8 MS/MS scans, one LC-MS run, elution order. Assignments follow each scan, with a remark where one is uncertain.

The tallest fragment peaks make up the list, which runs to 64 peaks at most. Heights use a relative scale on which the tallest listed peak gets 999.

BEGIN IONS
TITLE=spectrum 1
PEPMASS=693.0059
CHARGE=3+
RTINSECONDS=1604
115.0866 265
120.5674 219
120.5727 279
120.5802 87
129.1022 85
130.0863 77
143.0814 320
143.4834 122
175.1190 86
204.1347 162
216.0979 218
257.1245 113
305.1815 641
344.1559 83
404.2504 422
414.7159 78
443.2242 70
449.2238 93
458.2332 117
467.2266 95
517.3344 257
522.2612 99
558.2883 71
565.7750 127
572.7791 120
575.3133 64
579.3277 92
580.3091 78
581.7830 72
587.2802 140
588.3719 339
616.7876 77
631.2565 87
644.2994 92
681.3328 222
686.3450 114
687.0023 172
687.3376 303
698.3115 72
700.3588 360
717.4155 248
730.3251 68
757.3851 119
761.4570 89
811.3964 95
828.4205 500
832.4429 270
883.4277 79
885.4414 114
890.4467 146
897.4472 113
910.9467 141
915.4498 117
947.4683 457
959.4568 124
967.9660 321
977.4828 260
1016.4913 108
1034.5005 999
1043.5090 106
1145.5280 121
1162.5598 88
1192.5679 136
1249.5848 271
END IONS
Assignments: none made
Possible identities: no reliable match

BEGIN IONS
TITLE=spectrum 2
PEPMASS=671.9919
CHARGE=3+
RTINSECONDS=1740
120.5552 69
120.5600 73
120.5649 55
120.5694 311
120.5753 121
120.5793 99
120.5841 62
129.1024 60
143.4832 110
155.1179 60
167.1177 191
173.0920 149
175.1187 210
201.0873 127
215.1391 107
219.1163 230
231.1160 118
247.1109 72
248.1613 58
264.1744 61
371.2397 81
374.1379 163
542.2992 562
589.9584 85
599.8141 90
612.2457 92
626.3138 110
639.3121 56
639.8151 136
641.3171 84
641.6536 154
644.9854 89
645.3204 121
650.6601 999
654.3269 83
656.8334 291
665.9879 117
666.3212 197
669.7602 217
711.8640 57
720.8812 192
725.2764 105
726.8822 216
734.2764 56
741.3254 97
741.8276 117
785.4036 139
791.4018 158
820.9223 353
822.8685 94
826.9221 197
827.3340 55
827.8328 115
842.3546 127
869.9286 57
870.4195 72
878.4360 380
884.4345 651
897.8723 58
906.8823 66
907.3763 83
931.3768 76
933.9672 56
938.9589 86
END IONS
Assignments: {"542.2992": "y9++", "878.4360": "y15++", "820.9223": "y14++", "656.8334": "y11++", "175.1187": "y1", "666.3212": "p-NH3+++", "720.8812": "y12++", "374.1379": "b3", "785.4036": "y13++", "231.1160": "a2", "665.9879": "p-H2O+++", "599.8141": "y10++", "371.2397": "y3", "931.3768": "b8", "869.9286": "y15-NH3++"}
Possible identities:
- (fo)-MVDAEKNDANIREEPVR - favoured, 80%

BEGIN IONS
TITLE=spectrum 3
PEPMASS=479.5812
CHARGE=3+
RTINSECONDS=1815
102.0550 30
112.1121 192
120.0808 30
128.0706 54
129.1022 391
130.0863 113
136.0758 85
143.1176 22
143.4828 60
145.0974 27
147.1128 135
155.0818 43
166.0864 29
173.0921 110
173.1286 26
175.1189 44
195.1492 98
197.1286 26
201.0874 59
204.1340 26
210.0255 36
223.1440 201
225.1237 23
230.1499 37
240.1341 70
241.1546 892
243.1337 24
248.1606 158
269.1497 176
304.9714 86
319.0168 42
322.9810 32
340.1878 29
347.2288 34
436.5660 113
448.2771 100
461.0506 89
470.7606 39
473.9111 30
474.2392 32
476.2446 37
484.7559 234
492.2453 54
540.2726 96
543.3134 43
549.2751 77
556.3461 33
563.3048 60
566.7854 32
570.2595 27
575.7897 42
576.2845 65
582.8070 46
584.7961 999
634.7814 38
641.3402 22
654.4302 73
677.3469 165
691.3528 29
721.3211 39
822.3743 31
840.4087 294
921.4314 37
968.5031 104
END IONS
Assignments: {"584.7961": "y10++", "241.1546": "a2", "129.1022": "y1-H2O", "840.4087": "y7", "484.7559": "y8++", "269.1497": "b2", "677.3469": "y6", "248.1606": "y2", "147.1128": "y1", "130.0863": "y1-NH3", "173.0921": "int. AE-CO", "968.5031": "y8", "448.2771": "y4", "540.2726": "y9-H2O++", "136.0758": "imm(Y)", "549.2751": "y9++", "576.2845": "y10-NH3++", "563.3048": "y5", "201.0874": "int. AE", "128.0706": "a1", "492.2453": "int. AEKY", "575.7897": "y10-H2O++", "476.2446": "y8-NH3++", "230.1499": "y2-H2O", "347.2288": "y3", "102.0550": "imm(E)", "340.1878": "b3", "641.3402": "y11++"}
Possible identities:
- (+26)-EIAEKYNDTVTK - probable, 90%
Calculated monoisotopic mass: 1435.7195 Da | Share of listed intensity explained: 71% | Bond coverage: 11 of 11

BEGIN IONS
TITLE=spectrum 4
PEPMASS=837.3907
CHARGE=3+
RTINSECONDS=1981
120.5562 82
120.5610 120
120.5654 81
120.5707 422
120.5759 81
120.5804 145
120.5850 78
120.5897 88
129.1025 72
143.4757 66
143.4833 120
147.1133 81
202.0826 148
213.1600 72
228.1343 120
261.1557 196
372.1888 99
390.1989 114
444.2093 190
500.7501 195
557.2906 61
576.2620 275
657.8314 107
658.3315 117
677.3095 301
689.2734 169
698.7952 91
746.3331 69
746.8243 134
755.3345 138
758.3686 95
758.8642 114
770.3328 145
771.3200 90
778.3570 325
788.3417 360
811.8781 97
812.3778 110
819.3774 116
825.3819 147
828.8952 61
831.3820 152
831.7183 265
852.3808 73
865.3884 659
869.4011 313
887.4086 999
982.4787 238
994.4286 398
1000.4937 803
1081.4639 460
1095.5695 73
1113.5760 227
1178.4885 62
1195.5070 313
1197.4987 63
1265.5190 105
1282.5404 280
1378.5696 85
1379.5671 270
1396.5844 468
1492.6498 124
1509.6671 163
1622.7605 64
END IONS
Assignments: {"865.3884": "y8", "1396.5844": "y13", "1081.4639": "y10", "994.4286": "y9", "778.3570": "y7", "1195.5070": "y11", "677.3095": "y6", "1282.5404": "y12", "576.2620": "y5", "1379.5671": "y13-NH3", "831.7183": "p-NH3+++", "261.1557": "y2", "1509.6671": "y14", "831.3820": "p-H2O+++", "202.0826": "int. SN", "755.3345": "y14++", "746.8243": "y14-NH3++", "1492.6498": "y14-NH3", "228.1343": "int. LN", "658.3315": "b12++", "758.8642": "b14++", "390.1989": "y3", "812.3778": "y15++ isotope", "1265.5190": "y12-NH3", "372.1888": "y3-H2O", "811.8781": "y15++", "698.7952": "y13++", "771.3200": "b7-H2O", "1378.5696": "y13-H2O", "147.1133": "y1", "213.1600": "int. VI", "129.1025": "y1-H2O", "746.3331": "y14-H2O++", "1622.7605": "y15", "1178.4885": "y11-NH3"}
Possible identities:
- SK(carb)DSNDVVILNSNSESTTGEENK - probable, 90%
Chemical formula: C99H164N30O46 | Calculated monoisotopic mass: 2509.1416 Da | Share of listed intensity explained: 54% | Bond coverage: 14 of 22

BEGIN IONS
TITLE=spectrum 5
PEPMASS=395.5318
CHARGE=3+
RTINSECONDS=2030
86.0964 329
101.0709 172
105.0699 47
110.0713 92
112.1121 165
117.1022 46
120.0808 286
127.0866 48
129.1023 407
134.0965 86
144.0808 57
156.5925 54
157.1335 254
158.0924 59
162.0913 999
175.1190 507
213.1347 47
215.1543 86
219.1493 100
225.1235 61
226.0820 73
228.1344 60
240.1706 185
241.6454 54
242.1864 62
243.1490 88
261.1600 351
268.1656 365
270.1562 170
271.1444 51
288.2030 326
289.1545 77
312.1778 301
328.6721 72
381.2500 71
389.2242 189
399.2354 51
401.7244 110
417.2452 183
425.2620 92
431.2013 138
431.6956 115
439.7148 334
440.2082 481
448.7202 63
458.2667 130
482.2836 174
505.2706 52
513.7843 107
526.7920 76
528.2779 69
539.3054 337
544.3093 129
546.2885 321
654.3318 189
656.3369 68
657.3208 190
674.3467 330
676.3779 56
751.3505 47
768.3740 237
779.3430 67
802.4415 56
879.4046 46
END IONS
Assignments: {"162.0913": "a1", "175.1190": "y1", "440.2082": "y8-NH3++", "261.1600": "a2", "539.3054": "y5", "439.7148": "y8-H2O++", "86.0964": "imm(L/I)", "312.1778": "y2", "120.0808": "imm(F)", "768.3740": "y7", "654.3318": "y6", "482.2836": "y4", "101.0709": "imm(Q)", "270.1562": "y5++", "110.0713": "imm(H)", "425.2620": "y3", "289.1545": "b2", "448.7202": "y8++", "228.1344": "int. VQ", "158.0924": "y1-NH3", "156.5925": "y2++", "241.6454": "y4++", "271.1444": "b2-H2O", "213.1347": "y3++", "751.3505": "y7-NH3", "879.4046": "y8-NH3"}
Possible identities:
- (ac)-FVQNDGGLHR - favoured, 80%

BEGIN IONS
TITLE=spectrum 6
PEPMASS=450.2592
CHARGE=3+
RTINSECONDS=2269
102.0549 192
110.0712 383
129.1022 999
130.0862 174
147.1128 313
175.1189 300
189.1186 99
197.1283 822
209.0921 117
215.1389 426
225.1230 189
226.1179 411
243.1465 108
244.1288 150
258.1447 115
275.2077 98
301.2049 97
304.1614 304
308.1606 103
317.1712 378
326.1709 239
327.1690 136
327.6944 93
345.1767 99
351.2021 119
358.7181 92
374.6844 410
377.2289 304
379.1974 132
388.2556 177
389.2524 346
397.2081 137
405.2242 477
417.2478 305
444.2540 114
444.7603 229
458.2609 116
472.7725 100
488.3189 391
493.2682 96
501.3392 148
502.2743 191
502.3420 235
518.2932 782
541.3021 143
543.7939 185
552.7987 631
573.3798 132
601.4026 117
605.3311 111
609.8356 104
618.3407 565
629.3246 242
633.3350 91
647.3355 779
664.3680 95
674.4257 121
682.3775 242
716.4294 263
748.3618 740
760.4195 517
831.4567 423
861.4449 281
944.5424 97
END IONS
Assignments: {"129.1022": "y1-H2O", "197.1283": "b2", "748.3618": "b7", "405.2242": "b4", "831.4567": "y7", "374.6844": "b7++", "488.3189": "y4", "110.0712": "imm(H)", "317.1712": "b6++", "389.2524": "y3", "147.1128": "y1", "377.2289": "a4", "861.4449": "b8", "716.4294": "y6", "130.0862": "y1-NH3", "541.3021": "y9++", "601.4026": "y5", "444.2540": "p-H2O+++", "605.3311": "y11++", "472.7725": "y8++", "275.2077": "y2", "301.2049": "y5++", "944.5424": "y8", "358.7181": "y6++", "633.3350": "b6"}
Possible identities:
- (+26)-IGAHIDDIVNKK - favoured, 70%

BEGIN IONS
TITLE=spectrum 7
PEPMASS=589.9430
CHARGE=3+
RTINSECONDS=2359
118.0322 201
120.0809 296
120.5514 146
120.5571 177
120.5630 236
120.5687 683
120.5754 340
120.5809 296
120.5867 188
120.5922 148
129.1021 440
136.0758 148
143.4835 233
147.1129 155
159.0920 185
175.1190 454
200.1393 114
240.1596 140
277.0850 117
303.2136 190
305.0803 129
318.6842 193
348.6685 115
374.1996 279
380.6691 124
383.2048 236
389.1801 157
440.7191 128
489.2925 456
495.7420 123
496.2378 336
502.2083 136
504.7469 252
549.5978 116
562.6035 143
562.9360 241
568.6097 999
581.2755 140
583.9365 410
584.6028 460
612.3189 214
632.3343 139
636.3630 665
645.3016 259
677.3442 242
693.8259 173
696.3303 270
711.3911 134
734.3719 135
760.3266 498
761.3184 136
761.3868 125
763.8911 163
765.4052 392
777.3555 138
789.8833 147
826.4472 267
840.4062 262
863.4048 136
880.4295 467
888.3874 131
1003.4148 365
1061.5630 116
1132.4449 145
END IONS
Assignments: {"568.6097": "p-CH4SO+++", "636.3630": "y4", "760.3266": "b6", "880.4295": "y6", "489.2925": "y3", "175.1190": "y1", "583.9365": "p-H2O+++", "765.4052": "y5", "1003.4148": "b8", "496.2378": "y7-NH3++", "120.0809": "imm(F)", "374.1996": "y5-H2O++", "696.3303": "b6-CH4SO", "645.3016": "b5", "504.7469": "y7++", "383.2048": "y5++", "318.6842": "y4++", "303.2136": "y2", "159.0920": "imm(W)", "789.8833": "y12++", "1132.4449": "b9", "502.2083": "b8++", "863.4048": "y6-NH3", "888.3874": "b7", "440.7191": "y6++", "380.6691": "b6++", "495.7420": "y7-H2O++"}
Possible identities:
- (ac)-M(ox)GRIEDQDEFWKR - favoured, 70%

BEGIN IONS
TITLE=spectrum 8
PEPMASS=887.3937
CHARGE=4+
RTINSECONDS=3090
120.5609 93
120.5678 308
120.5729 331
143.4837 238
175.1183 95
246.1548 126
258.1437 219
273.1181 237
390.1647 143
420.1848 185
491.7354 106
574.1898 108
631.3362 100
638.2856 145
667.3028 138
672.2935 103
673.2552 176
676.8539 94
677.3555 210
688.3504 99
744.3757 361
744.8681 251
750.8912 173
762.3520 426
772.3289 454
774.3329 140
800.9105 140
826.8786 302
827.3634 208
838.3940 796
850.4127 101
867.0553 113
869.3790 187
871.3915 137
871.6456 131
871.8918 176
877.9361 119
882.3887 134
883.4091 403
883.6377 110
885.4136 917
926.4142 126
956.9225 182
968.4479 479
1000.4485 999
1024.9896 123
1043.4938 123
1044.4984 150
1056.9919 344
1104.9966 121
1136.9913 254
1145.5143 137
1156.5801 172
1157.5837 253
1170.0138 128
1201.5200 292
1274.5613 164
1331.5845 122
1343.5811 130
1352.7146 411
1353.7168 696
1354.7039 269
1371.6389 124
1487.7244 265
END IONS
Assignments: {"1000.4485": "y16++", "885.4136": "b8", "968.4479": "y16-CH4SO++", "772.3289": "b7", "762.3520": "y12++", "883.4091": "y14++", "1056.9919": "y17++", "826.8786": "y13++", "1201.5200": "y19++", "1136.9913": "y18++", "956.9225": "y15++", "673.2552": "b6", "871.8918": "p-CH4SO++++ 2nd isotope", "1274.5613": "b11", "638.2856": "y15+++", "390.1647": "int. PYE", "774.3329": "b13++", "667.3028": "y16+++", "1145.5143": "b10", "871.3915": "p-CH4SO++++", "882.3887": "b15-H2O++", "871.6456": "p-CH4SO++++ isotope", "926.4142": "b23+++", "246.1548": "y2", "1024.9896": "y17-CH4SO++", "1331.5845": "y21++", "1104.9966": "y18-CH4SO++", "574.1898": "b5", "491.7354": "b9++", "175.1183": "y1"}
Possible identities:
- M(diox)TDGHVVLPYEC(cam)ISM(ox)IEPHREAYEEHEAR - favoured, 80%

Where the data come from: Sample source (organism): Caenorhabditis elegans. Recombinant proteins cross-linked with 0.5 mM BS3, cross-linked bands excised from SDS-PAGE, in-gel trypsin digest; Vanquish Neo with 50 cm µPAC Neo column, 60 min gradient; Orbitrap Ascend DDA, stepped HCD. Experimental condition: treatment: BS3 cross-linking; dose: 0.5 mM BS3; extract: in-gel trypsin digest of cross-linked bands. Enzymatic digestion was performed using trypsin. Acquisition was done on Orbitrap Ascend.